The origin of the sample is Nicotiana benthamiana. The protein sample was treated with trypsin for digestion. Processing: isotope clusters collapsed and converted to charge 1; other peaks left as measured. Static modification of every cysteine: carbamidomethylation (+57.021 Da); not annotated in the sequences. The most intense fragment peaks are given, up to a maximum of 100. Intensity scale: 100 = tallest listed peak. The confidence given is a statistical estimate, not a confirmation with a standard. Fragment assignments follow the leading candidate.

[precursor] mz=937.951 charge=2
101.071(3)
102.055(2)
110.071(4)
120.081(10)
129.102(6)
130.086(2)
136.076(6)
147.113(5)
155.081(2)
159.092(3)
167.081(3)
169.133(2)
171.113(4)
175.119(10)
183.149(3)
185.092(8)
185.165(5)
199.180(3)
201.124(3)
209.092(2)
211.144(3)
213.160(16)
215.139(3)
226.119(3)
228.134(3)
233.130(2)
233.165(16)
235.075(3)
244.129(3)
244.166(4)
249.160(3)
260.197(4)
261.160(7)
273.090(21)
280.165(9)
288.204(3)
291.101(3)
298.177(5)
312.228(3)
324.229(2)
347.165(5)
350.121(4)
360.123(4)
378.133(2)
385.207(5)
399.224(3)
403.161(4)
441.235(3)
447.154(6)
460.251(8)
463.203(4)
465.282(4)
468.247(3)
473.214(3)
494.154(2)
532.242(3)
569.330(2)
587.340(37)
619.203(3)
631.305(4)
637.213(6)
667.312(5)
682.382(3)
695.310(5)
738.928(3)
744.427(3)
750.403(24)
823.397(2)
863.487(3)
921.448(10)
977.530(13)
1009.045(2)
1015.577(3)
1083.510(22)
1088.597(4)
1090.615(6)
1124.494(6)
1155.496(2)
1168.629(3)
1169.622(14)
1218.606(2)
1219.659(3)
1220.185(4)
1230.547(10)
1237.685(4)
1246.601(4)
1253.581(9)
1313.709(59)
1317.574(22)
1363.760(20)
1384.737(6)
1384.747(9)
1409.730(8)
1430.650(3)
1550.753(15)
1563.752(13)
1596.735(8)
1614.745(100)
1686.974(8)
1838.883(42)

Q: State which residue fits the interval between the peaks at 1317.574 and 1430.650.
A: The observed gap, 113.076, agrees with the residue mass of leucine or isoleucine (L/I), 113.084.

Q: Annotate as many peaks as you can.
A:
175.119 → y1 +R
347.165 → y3 +GD
460.251 → y4 +I
823.397 → y7 +TFD
1083.510 → y9 +YP
1230.547 → y10 +M[Oxidation]
1317.574 → y11 +S
1430.650 → y12 +L
1614.745 → y14 +PS
261.160 → b2 +FI
1253.581 → y11-CH4SO
1550.753 → y14-CH4SO
1596.735 → y14-H2O
233.165 → a2
280.165 → int. IPS-H2O
298.177 → int. IPS
385.207 → int. PSLS
532.242 → int. PSLSM[Oxidation]
631.305 → int. PTFDIG
695.310 → int. PSLSM[Oxidation]Y
120.081 → immonium F
136.076 → immonium Y

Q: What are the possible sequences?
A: {"FIPSLSM[Oxidation]YPTFDIGDR": "secure, 99%"}